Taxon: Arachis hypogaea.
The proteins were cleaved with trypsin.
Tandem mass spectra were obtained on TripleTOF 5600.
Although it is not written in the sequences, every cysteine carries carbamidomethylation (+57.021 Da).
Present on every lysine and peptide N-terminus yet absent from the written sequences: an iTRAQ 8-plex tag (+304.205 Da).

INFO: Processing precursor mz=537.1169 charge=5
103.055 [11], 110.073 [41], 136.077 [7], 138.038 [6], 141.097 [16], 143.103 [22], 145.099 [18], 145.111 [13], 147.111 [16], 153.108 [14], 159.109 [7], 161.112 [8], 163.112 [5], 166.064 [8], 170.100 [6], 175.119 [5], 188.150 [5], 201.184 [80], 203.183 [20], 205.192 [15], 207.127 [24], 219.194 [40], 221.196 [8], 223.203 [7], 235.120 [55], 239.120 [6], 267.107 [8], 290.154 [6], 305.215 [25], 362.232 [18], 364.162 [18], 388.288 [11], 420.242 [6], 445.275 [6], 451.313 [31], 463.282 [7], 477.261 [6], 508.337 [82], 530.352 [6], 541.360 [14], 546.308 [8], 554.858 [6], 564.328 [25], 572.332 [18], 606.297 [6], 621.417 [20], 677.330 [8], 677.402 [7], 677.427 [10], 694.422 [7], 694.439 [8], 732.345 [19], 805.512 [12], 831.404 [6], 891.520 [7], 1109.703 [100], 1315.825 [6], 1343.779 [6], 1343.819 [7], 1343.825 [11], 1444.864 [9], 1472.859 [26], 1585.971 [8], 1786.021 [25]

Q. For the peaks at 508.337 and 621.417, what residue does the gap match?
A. With a residue mass of 113.084, leucine or isoleucine (L/I) matches the gap of 113.080.

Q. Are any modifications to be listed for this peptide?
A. No, there is none to report.

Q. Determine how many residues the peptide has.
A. 16 residues.

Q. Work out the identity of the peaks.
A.
1109.703 b(5)
508.337 y(2)
235.120 internal PH
110.073 H immonium
451.313 y(1)
1472.859 b(8)
1786.021 b(11)
564.328 b(3)
621.417 y(3)
362.232 b(1)
364.162 internal PHE
572.332 b(10)+++
1343.825 b(7)
1444.864 a(8)
546.308 b(3)-H2O
267.107 internal HE
1585.971 b(9)
677.402 b(4)
463.282 b(2)
1315.825 a(7)
445.275 b(2)-H2O

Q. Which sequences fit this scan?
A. GTTLKPHELEAFQLGK
Probability correct: 99%
Other candidates: none found